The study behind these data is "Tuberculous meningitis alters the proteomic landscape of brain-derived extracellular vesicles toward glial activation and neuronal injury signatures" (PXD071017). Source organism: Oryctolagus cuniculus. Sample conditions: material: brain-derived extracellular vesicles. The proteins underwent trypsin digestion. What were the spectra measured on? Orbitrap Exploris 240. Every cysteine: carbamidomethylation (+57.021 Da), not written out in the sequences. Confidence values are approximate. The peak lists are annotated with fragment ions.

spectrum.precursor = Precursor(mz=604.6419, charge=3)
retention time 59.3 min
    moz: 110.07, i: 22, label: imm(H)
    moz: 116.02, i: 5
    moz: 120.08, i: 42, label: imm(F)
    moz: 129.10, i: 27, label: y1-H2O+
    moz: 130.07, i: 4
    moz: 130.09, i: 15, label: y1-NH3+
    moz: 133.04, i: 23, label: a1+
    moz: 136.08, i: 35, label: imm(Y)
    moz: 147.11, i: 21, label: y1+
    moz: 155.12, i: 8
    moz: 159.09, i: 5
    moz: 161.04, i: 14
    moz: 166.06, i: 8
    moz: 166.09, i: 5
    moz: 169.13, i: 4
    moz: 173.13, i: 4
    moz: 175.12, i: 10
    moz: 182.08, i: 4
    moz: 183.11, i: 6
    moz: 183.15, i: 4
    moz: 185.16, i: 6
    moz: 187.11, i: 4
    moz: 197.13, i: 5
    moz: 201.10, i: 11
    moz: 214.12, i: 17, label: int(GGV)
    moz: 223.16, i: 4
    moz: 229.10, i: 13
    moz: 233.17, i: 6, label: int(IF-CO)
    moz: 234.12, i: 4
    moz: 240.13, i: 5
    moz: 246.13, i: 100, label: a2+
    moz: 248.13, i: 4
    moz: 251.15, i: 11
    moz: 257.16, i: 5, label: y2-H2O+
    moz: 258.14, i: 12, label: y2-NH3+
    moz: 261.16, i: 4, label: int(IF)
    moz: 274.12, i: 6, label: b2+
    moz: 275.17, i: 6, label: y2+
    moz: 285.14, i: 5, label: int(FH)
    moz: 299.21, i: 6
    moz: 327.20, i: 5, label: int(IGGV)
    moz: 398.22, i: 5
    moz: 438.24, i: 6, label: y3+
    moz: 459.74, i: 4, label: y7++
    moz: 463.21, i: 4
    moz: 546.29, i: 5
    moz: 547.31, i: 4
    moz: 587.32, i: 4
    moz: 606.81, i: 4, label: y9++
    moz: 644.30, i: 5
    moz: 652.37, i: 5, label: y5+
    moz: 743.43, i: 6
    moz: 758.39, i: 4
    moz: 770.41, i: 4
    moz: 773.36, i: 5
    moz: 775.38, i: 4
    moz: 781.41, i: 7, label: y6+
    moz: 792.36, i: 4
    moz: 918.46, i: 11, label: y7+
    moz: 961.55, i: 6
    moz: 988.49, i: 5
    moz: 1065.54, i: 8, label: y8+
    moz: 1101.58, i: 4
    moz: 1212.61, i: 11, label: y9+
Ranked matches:
1) CIGGVIFFHETLYQK (almost certain, 99%)
Modified residues: only the fixed ones | Chemical formula: C85H126N20O22S | Precursor error: -2.1 ppm | Matched intensity: 64% | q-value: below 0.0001 | Protein's organism: Oryctolagus cuniculus | Order not fixed by the main ion series: C1-I2, G3-I6, T11-L12